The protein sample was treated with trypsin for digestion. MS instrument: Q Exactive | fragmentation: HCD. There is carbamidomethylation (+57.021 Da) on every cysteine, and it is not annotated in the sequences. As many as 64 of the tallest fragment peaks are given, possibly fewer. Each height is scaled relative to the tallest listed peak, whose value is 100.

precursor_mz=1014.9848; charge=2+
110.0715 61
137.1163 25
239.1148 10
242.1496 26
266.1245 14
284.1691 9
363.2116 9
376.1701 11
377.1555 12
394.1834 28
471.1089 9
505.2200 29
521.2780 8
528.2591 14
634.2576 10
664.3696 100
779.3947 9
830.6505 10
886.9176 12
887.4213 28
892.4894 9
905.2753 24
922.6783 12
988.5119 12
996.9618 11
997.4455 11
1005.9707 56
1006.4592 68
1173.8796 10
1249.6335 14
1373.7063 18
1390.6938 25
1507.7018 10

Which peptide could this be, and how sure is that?
1. QQHQEEEDILDVR[+10.0083]DEK[+8.0142] 99%

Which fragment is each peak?
110.0715 is Imm-H; 137.1163 is y1-H2O; 239.1148 is b2-H2O; 266.1245 is internal QH; 284.1691 is y2; 376.1701 is b3-H2O; 377.1555 is b3-NH3; 394.1834 is b3; 505.2200 is b4-NH3; 634.2576 is b5-NH3; 664.3696 is y5; 779.3947 is y6; 886.9176 is y14++; 892.4894 is y7; 1005.9707 is parent-H2O++; 1006.4592 is parent-NH3++; 1249.6335 is y10; 1507.7018 is y12